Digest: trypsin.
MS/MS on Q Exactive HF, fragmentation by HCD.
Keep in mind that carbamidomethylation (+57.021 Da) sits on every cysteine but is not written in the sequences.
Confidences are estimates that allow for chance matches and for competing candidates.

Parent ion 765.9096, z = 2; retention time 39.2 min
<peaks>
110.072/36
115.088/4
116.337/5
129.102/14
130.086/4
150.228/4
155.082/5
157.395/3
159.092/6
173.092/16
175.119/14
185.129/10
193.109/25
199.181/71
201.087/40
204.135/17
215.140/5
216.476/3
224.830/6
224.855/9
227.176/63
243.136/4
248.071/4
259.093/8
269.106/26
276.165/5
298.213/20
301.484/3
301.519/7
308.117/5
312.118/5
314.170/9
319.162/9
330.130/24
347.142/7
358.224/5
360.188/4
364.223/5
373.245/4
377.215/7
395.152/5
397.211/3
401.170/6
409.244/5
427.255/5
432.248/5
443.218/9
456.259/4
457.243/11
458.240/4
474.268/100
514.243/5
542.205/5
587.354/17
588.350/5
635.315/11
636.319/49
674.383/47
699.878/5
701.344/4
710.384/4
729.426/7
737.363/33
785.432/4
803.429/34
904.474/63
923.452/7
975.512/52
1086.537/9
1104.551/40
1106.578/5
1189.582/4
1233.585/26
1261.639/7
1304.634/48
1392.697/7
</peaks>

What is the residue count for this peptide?
It contains 14 residues.

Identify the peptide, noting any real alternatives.
LLAEEATESIPTTR
Estimated confidence: very strong

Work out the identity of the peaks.
155.082 (int(AT-H2O)) | 173.092 (int(AT)) | 175.119 (y1) | 185.129 (int(LA)) | 199.181 (a2) | 201.087 (int(AE)) | 227.176 (b2) | 259.093 (int(EE)) | 276.165 (y2) | 298.213 (b3) | 312.118 (int(AEE-H2O)) | 314.170 (int(LAE)) | 330.130 (int(AEE)) | 360.188 (y3-NH3) | 377.215 (y3) | 401.170 (int(AEEA)) | 409.244 (b4-H2O) | 427.255 (b4) | 456.259 (y4-H2O) | 457.243 (y4-NH3) | 474.268 (y4) | 587.354 (y5) | 674.383 (y6) | 803.429 (y7) | 904.474 (y8) | 975.512 (y9) | 1086.537 (y10-H2O) | 1104.551 (y10) | 1304.634 (y12)